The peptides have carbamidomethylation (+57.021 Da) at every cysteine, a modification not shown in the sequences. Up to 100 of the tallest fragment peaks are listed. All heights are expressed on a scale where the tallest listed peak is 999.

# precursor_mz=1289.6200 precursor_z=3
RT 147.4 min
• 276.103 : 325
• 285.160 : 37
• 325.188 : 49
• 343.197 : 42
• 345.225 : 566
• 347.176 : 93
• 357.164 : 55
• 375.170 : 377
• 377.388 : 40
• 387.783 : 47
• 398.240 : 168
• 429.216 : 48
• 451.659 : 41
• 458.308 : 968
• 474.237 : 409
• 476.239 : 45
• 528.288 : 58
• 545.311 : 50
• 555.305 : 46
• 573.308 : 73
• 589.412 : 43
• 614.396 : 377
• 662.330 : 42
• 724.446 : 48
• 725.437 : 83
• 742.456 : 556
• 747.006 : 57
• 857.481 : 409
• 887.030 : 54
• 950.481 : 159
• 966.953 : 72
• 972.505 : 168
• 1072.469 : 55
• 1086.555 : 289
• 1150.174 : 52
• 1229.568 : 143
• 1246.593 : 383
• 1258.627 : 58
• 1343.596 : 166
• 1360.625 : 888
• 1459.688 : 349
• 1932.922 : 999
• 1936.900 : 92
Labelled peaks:
| m/z | ion |
|---|---|
| 345.23 | y3 |
| 458.31 | y4 |
| 614.40 | y6 |
| 742.46 | y7 |
| 857.48 | y8 |
| 972.51 | y9 |
| 1086.56 | y10 |
| 1246.59 | y11 |
| 1360.63 | y12 |
| 1459.69 | y13 |
| 725.44 | y7-NH3 |
| 1343.60 | y12-NH3 |
| 1229.57 | b11-H2O |
| 343.20 | int(VVSG) |
| 398.24 | int(QGVL) |
Possible identities:
1. NAGRDCSRRSSPVYVGRVVSGM(ox)VNCNDDQGVLLGR (prob. 90%)
Theoretical neutral mass: 3865.8483 Da
Mass error: -2.6 ppm
Source protein: Protein-glutamine gamma-glutamyltransferase 2 (TGM2, P21980)
Protein positions: 206-240
Observed mass: 3865.838 Da
Order not fixed by the main ion series: N1-M22, G30-V31, L33-R35

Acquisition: Species of origin: Homo sapiens. Conditions of this sample: material: eutopic endometrial stromal cells; method: SILAC spike-in standard, Q Exactive LC-MS/MS. Peptides were generated by digestion with trypsin. MS/MS fragmentation: HCD.